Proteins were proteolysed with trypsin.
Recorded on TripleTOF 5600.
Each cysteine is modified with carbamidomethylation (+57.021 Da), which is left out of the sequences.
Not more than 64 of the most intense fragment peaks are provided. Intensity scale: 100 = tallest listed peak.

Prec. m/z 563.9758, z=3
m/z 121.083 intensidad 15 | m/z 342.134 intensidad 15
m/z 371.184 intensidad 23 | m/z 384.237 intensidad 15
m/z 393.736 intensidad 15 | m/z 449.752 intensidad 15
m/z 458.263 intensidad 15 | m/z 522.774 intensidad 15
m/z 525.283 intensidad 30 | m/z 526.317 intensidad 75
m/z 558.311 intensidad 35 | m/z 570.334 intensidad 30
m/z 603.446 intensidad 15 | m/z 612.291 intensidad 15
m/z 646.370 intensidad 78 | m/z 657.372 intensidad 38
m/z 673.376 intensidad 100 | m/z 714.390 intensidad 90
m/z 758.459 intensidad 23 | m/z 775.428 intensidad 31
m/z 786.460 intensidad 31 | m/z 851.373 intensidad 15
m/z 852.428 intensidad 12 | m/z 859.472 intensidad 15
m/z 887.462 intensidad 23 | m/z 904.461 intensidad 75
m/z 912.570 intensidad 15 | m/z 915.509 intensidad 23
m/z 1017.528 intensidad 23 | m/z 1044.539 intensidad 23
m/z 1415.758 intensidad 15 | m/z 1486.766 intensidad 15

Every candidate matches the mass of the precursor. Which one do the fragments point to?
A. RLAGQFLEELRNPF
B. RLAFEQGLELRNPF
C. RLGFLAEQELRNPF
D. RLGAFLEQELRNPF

A
Matched b and y fragment ions: 13 for A, 7 for B, 7 for C and 7 for D.

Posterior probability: 99%
Ions assigned: 384.237 (LRN internal); 393.736 (b7(2+)); 458.263 (b8(2+)); 522.774 (b9(2+)); 526.317 (b5); 646.370 (y5); 657.372 (b11(2+)); 673.376 (b6); 714.390 (b12(2+)); 786.460 (b7); 904.461 (y7); 915.509 (b8); 1017.528 (y8); 1044.539 (b9)